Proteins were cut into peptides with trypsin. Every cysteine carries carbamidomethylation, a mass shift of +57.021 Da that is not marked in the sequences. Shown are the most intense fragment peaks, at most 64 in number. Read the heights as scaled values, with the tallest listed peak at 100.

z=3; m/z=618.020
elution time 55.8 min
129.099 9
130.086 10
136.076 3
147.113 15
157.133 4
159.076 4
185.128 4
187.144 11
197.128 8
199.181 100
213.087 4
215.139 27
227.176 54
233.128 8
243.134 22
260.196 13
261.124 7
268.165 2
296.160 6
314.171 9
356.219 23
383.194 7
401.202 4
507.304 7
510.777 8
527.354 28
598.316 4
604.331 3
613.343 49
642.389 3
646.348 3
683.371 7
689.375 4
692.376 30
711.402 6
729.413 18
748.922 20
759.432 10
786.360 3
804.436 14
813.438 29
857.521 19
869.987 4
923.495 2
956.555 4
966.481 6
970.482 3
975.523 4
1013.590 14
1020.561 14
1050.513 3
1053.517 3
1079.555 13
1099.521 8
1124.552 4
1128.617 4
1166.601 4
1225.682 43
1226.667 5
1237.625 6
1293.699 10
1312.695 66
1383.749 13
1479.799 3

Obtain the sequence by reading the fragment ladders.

Converting the precursor at m/z 618.020 (3+) to neutral mass gives 1851.038 Da.

The y series is read from the C-terminus and starts from water plus a proton (19.018):
y1 147.113: +128.095 = K
y2 260.196: +113.083 = L/I
y? 527.354: +267.158 = an unread stretch
y? 642.389: +115.035 = D
y? 729.413: +87.024 = S
y? 857.521: +128.108 = K
y? 1225.682: +368.161 = an unread stretch
y? 1312.695: +87.013 = S
y? 1383.749: +71.054 = A
Delta (MH+ - last y): 468.30 = an unread stretch

b series from the N-terminal end, starting value H+ (1.007):
b2 227.176: +226.169 = perhaps L/I + L/I
b3 356.219: +129.043 = E

From b 356.219, y 1383.749 and the neutral mass: 113.08 = L/I

From these steps alone: [226.169 Da]ELAS[368.161 Da]KSD[267.158 Da]LK. I and L are not distinguished.

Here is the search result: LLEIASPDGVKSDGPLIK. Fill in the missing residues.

226.169: LL, 226.168 by calculation
368.161: PDGV, 368.170 by calculation
267.158: GPL, 267.158 by calculation
The peptide's calculated mass is 1851.035 Da.

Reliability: 99%
Peak identities: y(1)-17 130.086, y(1) 147.113, int IA-28 157.133, int AS 159.076, int IA 185.128, y(3)^2+ 187.144, a(2) 199.181, int PD 213.087, int LE-28 215.139, b(2) 227.176, int LE 243.134, y(2) 260.196, int GPL 268.165, int EIA-18 296.160, int EIA 314.171, b(3) 356.219, int DGPL 383.194, int EIAS 401.202, y(10)^2+ 507.304, y(5) 527.354, y(12)-18^2+ 604.331, y(12)^2+ 613.343, y(6) 642.389, y(14)-18^2+ 683.371, y(14)^2+ 692.376, y(7)-18 711.402, y(7) 729.413, y(15)^2+ 748.922, y(16)-18^2+ 804.436, y(16)^2+ 813.438, y(8) 857.521, y(17)^2+ 869.987, y(10) 1013.590, y(11) 1128.617, y(12) 1225.682, y(13) 1312.695, y(14) 1383.749, y(15)-17 1479.799